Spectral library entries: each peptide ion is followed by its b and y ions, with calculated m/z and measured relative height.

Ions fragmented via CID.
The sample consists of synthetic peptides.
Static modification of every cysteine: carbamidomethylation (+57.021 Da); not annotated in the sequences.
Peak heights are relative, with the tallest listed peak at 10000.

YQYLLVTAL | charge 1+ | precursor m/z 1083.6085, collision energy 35
#1 403.255[15] y4
#2 455.193[126] b3
#3 516.339[156] y5
#4 568.277[294] b4
#5 629.423[145] y6
#6 681.361[1371] b5
#7 780.429[3884] b6
#8 792.487[293] y7
#9 881.477[2261] b7
#10 920.545[7] y8
#11 952.514[10000] b8

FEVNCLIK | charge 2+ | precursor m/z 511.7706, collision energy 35
#1 147.113[129] y1
#2 260.197[335] y2
#3 277.118[4573] b2
#4 324.181[6] y5 2+
#5 373.281[246] y3
#6 373.715[246] y6 2+
#7 376.187[617] b3
#8 438.236[29] y7 2+
#9 490.230[161] b4
#10 533.312[377] y4
#11 647.354[2612] y5
#12 650.260[72] b5
#13 746.423[10000] y6
#14 763.344[232] b6
#15 875.466[620] y7
#16 876.428[936] b7

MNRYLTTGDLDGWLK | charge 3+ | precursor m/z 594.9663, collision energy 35
#1 223.642[74] y3 2+
#2 246.091[40] b2
#3 252.152[35] y4 2+
#4 260.197[285] y2
#5 283.131[24] b4 2+
#6 309.666[13] y5 2+
#7 339.673[229] b5 2+
#8 366.208[244] y6 2+
#9 390.197[456] b6 2+
#10 402.192[214] b3
#11 423.721[203] y7 2+
#12 440.721[830] b7 2+
#13 446.276[312] y3
#14 452.232[363] y8 2+
#15 469.232[423] b8 2+
#16 503.298[3945] y4
#17 526.745[1699] b9 2+
#18 553.280[947] y10 2+
#19 565.255[748] b4
#20 583.287[10000] b10 2+
#21 609.822[64] y11 2+
#22 618.325[2627] y5
#23 640.801[820] b11 2+
#24 669.311[121] b12 2+
#25 678.339[1263] b5
#26 691.354[104] y12 2+
#27 731.409[1431] y6
#28 762.351[398] b13 2+
#29 769.404[260] y13 2+
#30 779.387[1377] b6
#31 818.893[413] b14 2+
#32 826.426[715] y14 2+
#33 846.436[1281] y7
#34 880.435[354] b7
#35 903.457[2295] y8
#36 937.456[103] b8
#37 1004.505[957] y9
#38 1052.483[264] b9
#39 1105.552[358] y10
#40 1337.615[14] b12
#41 1523.695[3] b13

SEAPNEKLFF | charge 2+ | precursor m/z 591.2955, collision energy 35
#1 166.086[189] y1
#2 217.082[2751] b2
#3 288.119[2394] b3
#4 313.155[3599] y2
#5 342.192[32] y5 2+
#6 378.680[15] b7 2+
#7 385.172[93] b4
#8 399.213[16] y6 2+
#9 426.239[974] y3
#10 435.222[592] b8 2+
#11 447.740[3386] y7 2+
#12 483.258[8530] y8 2+
#13 508.756[10000] b9 2+
#14 554.334[660] y4
#15 628.257[815] b6
#16 683.376[158] y5
#17 756.352[466] b7
#18 797.419[228] y6
#19 869.436[5654] b8
#20 894.472[6309] y7
#21 965.509[3684] y8
#22 1016.505[8052] b9
#23 1094.552[19] y9

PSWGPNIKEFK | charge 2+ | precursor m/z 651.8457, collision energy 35
#1 185.092[185] b2
#2 294.181[5259] y2
#3 371.171[662] b3
#4 423.224[1173] y3
#5 428.193[961] b4
#6 438.253[645] y7 2+
#7 466.764[673] y8 2+
#8 505.259[803] b9 2+
#9 525.246[116] b5
#10 551.319[3916] y4
#11 559.803[10000] y9 2+
#12 578.793[1271] b10 2+
#13 603.319[5615] y10 2+
#14 639.289[447] b6
#15 664.403[278] y5
#16 752.373[2267] b7
#17 778.446[323] y6
#18 875.499[5684] y7
#19 880.468[1333] b8
#20 932.520[8062] y8
#21 1009.510[5493] b9
#22 1118.599[3188] y9
#23 1156.579[2686] b10
#24 1205.631[772] y10

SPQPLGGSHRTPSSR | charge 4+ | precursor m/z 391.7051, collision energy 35
#1 175.095[18] y3 2+
#2 175.119[18] y1
#3 185.092[558] b2
#4 223.622[117] y4 2+
#5 262.151[59] y2
#6 274.145[10] y5 2+
#7 280.819[233] y7 3+
#8 309.830[146] y8 3+
#9 313.151[179] b3
#10 328.837[374] y9 3+
#11 339.846[111] b10 3+
#12 347.844[1964] y10 3+
#13 349.183[82] y3
#14 352.196[214] y6 2+
#15 373.528[327] b11 3+
#16 385.539[396] y11 3+
#17 405.879[52] b12 3+
#18 410.203[387] b4
#19 417.890[10000] y12 3+
#20 420.725[499] y7 2+
#21 431.214[27] b9 2+
#22 446.236[196] y4
#23 460.576[716] y13 3+
#24 464.241[258] y8 2+
#25 492.927[1263] y14 3+
#26 509.265[6] b10 2+
#27 521.263[2404] y10 2+
#28 523.287[154] b5
#29 547.283[47] y5
#30 559.789[22] b11 2+
#31 577.805[548] y11 2+
#32 580.309[58] b6
#33 626.331[468] y12 2+
#34 637.330[42] b7
#35 690.361[1] y13 2+
#36 724.362[9] b8
#37 840.443[2] y7

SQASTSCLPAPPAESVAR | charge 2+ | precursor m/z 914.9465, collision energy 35
#1 287.135[45] b3
#2 345.224[43] y3
#3 374.167[54] b4
#4 432.257[300] y4
#5 449.243[13] y9 2+
#6 475.215[53] b5
#7 554.311[40] y11 2+
#8 561.299[209] y5
#9 562.247[99] b6
#10 632.336[51] y6
#11 634.327[40] y12 2+
#12 722.277[235] b7
#13 728.367[101] y14 2+
#14 729.389[293] y7
#15 771.883[167] y15 2+
#16 807.401[649] y16 2+
#17 826.442[5854] y8
#18 835.361[1802] b8
#19 871.431[104] y17 2+
#20 897.479[875] y9
#21 932.414[66] b9
#22 994.532[10000] y10
#23 1003.451[1986] b10
#24 1100.504[103] b11
#25 1107.616[1256] y11
#26 1197.557[12] b12
#27 1267.646[593] y12
#28 1268.594[367] b13
#29 1354.678[594] y13
#30 1397.637[276] b14
#31 1455.726[174] y14
#32 1484.669[68] b15
#33 1542.758[132] y15
#34 1583.737[114] b16
#35 1613.795[66] y16
#36 1654.774[154] b17